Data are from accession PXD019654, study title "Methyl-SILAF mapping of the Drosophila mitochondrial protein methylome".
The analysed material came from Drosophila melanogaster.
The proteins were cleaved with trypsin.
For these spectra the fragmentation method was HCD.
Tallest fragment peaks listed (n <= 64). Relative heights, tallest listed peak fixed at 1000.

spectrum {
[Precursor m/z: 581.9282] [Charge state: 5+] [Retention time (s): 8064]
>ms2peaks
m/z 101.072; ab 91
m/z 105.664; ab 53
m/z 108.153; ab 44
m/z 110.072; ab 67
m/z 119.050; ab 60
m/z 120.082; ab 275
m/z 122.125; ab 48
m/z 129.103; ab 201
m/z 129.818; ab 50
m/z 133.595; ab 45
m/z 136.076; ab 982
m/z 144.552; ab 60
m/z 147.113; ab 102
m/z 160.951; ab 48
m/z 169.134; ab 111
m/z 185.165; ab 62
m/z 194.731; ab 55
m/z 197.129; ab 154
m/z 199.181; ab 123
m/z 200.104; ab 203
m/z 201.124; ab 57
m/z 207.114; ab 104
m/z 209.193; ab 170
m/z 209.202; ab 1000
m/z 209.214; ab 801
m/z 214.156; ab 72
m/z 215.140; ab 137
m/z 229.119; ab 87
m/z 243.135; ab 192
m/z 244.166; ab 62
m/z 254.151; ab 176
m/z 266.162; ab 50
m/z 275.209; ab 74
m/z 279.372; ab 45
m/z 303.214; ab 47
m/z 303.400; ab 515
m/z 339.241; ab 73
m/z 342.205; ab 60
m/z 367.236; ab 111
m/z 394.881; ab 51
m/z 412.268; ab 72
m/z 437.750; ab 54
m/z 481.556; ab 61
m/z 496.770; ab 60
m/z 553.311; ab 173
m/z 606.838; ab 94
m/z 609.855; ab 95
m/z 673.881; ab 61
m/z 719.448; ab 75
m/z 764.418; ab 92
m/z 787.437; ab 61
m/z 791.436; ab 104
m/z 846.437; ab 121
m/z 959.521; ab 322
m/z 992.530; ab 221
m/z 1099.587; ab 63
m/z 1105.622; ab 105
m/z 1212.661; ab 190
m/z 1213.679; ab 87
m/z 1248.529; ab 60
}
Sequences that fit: {"LEAEKFQIPVGIYAQLIDLNTHHKK": "secure"}
PTMs: none
Chemical formula: C134H213N35O37
Intensity explained: 46%
Bond coverage: 12 of 24
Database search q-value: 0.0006
Protein match: Leucine-rich PPR motif-containing protein, mitochondrial (bsf, Q9VJ86)
Residues the ladder does not order: L1-E2, A3-Q7, P9-G11, I12-A14, D18-L19, N20-H22
Identified fragments: {"immonium Y": 136.076, "b8": 959.521, "immonium F": 120.082, "y8": 992.530, "y1-18": 129.103, "b2": 243.135, "b11": 1212.661, "internal-PVG": 254.151, "y9^2+": 553.311, "a2": 215.140, "b7": 846.437, "internal-IPVG": 367.236, "y9": 1105.622, "y1": 147.113, "y10^2+": 609.855, "b11^2+": 606.838, "y6": 764.418, "immonium Q": 101.072, "y2": 275.209, "y3": 412.268, "immonium H": 110.072, "y11^2+": 673.881, "internal-LID": 342.205, "y8^2+": 496.770}